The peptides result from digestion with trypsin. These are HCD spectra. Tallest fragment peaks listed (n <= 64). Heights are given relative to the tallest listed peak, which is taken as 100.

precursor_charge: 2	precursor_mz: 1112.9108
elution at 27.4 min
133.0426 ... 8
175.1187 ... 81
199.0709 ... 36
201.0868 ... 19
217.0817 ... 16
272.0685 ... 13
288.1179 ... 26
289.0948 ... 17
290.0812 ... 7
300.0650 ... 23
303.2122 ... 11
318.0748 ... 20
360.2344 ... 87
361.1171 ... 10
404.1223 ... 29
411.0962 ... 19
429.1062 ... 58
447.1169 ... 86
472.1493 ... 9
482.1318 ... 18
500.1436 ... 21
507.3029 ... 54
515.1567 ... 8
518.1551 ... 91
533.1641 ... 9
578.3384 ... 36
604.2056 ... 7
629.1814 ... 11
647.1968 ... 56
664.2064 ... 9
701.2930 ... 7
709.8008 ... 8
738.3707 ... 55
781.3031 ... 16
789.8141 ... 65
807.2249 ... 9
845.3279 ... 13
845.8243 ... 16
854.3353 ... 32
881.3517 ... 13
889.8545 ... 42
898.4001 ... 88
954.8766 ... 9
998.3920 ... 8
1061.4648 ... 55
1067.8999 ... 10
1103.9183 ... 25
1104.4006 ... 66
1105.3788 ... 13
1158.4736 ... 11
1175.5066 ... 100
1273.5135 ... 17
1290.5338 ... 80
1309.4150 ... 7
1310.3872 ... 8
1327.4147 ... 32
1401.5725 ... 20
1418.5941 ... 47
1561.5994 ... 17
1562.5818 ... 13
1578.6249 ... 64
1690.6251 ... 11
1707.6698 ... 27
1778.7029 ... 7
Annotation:
| m/z | ion |
|---|---|
| 175.1187 | y(1) +R |
| 303.2122 | y(2) +K |
| 360.2344 | y(3) +G |
| 507.3029 | y(4) +F |
| 578.3384 | y(5) +A |
| 738.3707 | y(6) +C(+57.02) |
| 898.4001 | y(7) +C(+57.02) |
| 1061.4648 | y(8) +Y |
| 1175.5066 | y(9) +N |
| 1290.5338 | y(10) +D |
| 1418.5941 | y(11) +Q |
| 709.8008 | y(11) 2+ |
| 1578.6249 | y(12) +C(+57.02) |
| 789.8141 | y(12) 2+ |
| 1707.6698 | y(13) +E |
| 854.3353 | y(13) 2+ |
| 1778.7029 | y(14) +A |
| 889.8545 | y(14) 2+ |
| 318.0748 | b(3) +C(+39.99)SS |
| 447.1169 | b(4) +E |
| 518.1551 | b(5) +A |
| 647.1968 | b(6) +E |
| 807.2249 | b(7) +C(+57.02) |
| 1327.4147 | b(11) |
| 1158.4736 | y(9)-NH3 |
| 1273.5135 | y(10)-NH3 |
| 1401.5725 | y(11)-NH3 |
| 701.2930 | y(11)-NH3 2+ |
| 1561.5994 | y(12)-NH3 |
| 781.3031 | y(12)-NH3 2+ |
| 1690.6251 | y(13)-NH3 |
| 845.3279 | y(13)-H2O 2+ |
| 845.8243 | y(13)-NH3 2+ |
| 300.0650 | b(3)-H2O |
| 429.1062 | b(4)-H2O |
| 500.1436 | b(5)-H2O |
| 629.1814 | b(6)-H2O |
| 1309.4150 | b(11)-H2O |
| 1310.3872 | b(11)-NH3 |
| 290.0812 | a(3) |
| 1104.4006 | prec-NH3 2+ |
| 199.0709 | int. SE-H2O |
| 201.0868 | int. EA |
| 217.0817 | int. SE |
| 288.1179 | int. SEA |
| 289.0948 | int. C(+57.02)Q |
| 361.1171 | int. AEC(+57.02) |
| 404.1223 | int. C(+57.02)QD |
| 533.1641 | int. EC(+57.02)QD |
| 133.0426 | immonium C(cam) |
Best match: C(+39.99)SSEAEC(+57.02)QDNYC(+57.02)C(+57.02)AFGKR
Chance of being right: 70%
Alternative assignments: other 30%
Neutral mass: 2223.807 Da